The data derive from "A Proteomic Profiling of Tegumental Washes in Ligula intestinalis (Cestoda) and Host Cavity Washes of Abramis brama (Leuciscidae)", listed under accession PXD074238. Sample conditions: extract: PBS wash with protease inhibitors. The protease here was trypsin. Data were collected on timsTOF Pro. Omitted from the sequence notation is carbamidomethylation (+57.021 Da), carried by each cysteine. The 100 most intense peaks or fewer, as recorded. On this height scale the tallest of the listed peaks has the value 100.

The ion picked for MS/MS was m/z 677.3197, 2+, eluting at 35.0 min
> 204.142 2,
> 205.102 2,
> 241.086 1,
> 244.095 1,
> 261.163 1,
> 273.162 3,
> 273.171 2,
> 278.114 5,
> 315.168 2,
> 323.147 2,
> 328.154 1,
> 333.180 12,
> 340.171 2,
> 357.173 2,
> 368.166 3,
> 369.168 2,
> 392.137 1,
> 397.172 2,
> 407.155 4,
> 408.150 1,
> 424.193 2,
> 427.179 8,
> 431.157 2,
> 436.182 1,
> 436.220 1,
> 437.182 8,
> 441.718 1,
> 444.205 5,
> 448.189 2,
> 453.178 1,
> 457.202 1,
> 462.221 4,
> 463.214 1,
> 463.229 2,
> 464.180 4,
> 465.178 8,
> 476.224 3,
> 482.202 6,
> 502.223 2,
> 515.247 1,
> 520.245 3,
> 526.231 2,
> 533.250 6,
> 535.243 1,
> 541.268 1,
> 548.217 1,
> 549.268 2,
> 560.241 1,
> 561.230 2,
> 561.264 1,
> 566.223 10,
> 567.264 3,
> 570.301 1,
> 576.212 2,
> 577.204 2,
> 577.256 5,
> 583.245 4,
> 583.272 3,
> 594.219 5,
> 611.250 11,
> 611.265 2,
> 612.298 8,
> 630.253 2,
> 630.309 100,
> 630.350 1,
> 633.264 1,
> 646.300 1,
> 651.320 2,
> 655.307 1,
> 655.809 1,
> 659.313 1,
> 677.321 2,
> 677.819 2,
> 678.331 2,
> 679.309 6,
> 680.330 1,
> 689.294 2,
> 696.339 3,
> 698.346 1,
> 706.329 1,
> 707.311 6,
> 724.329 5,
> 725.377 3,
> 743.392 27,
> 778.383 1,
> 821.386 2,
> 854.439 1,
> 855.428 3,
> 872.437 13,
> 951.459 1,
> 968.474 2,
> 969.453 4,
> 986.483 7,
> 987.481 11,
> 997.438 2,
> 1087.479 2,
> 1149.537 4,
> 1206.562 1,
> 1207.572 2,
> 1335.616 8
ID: YGFNELPAEEGK
ID confidence: 99%
Other possibilities: none
PTMs: none
Formula: C61H88N14O21
Calculated mass: 1352.6248 Da
Share of listed intensity explained: 60%
Order taken from the database: Y1-F3, E10-K12
Fragment assignments:
m/z 244.095: int. NE
m/z 315.168: y3-H2O
m/z 333.180: y3
m/z 340.171: a3
m/z 368.166: b3
m/z 369.168: b3 13C
m/z 444.205: y4-H2O
m/z 462.221: y4
m/z 465.178: b4-NH3
m/z 482.202: b4
m/z 515.247: y5-H2O
m/z 533.250: y5
m/z 594.219: b5-NH3
m/z 611.250: b5
m/z 612.298: y6-H2O
m/z 630.309: y6
m/z 677.321: precursor²⁺
m/z 677.819: precursor²⁺ 13C
m/z 696.339: a6
m/z 706.329: b6-H2O
m/z 707.311: b6-NH3
m/z 724.329: b6
m/z 725.377: y7-H2O
m/z 743.392: y7
m/z 821.386: b7
m/z 854.439: y8-H2O
m/z 855.428: y8-NH3
m/z 872.437: y8
m/z 968.474: y9-H2O
m/z 969.453: y9-NH3
m/z 986.483: y9